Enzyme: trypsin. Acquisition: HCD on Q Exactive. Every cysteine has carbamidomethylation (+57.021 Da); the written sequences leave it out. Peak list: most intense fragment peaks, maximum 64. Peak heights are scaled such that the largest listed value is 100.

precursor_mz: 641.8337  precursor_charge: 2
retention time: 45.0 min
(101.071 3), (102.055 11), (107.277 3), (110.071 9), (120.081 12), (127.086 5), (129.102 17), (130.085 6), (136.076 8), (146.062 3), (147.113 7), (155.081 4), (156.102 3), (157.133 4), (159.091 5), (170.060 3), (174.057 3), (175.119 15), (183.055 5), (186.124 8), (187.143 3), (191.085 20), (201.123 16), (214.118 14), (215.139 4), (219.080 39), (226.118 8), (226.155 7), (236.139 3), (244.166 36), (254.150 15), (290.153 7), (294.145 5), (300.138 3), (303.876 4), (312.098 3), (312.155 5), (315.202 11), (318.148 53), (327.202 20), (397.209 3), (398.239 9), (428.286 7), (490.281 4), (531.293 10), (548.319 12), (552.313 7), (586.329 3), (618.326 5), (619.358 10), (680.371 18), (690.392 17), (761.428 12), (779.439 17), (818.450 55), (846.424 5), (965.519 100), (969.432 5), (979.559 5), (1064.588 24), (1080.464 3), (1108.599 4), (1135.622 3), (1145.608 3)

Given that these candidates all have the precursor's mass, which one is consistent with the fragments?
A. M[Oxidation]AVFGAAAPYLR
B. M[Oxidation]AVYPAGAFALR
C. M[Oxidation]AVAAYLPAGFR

Answer: A (M[Oxidation]AVFGAAAPYLR).

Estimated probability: 99%
Peaks accounted for: 965.519 is y9; 818.450 is y8; 318.148 is b3; 219.080 is b2; 1064.588 is y10; 191.085 is a2; 690.392 is y6; 254.150 is b3-64; 175.119 is y1; 214.118 is AAA internal; 548.319 is y4; 761.428 is y7; 120.081 is F immonium; 531.293 is y4-17; 619.358 is y5; 136.076 is Y immonium; 290.153 is a3; 155.081 is b2-64; 300.138 is b3-18; 1135.622 is y11